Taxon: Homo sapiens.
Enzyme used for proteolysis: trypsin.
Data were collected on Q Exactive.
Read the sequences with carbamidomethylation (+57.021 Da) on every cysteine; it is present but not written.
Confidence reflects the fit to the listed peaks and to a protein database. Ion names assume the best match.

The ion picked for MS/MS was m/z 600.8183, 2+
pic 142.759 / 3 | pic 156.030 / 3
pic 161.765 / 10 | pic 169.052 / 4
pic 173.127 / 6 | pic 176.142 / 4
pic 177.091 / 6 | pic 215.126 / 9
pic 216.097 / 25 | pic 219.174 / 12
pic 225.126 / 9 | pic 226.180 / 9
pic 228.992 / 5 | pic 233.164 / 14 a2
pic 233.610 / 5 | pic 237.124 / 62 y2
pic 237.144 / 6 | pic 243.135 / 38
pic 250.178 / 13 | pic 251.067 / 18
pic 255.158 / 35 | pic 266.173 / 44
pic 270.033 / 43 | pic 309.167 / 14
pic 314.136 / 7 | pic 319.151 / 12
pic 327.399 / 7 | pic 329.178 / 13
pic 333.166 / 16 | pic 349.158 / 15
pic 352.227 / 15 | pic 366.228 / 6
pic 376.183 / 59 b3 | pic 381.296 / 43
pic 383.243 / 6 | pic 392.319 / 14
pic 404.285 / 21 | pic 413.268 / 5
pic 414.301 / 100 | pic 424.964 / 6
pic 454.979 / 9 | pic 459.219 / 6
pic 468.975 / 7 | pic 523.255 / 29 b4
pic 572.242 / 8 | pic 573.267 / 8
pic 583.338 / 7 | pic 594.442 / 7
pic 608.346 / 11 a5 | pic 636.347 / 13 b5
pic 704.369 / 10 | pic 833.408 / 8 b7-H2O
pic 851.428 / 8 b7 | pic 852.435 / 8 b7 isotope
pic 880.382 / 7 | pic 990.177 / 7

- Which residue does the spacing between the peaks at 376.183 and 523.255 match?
  For a gap of 147.072, the match is phenylalanine (F), with residue mass 147.068.

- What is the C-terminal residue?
  That is alanine (A).

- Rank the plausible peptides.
  FLDFITNIFA (99%)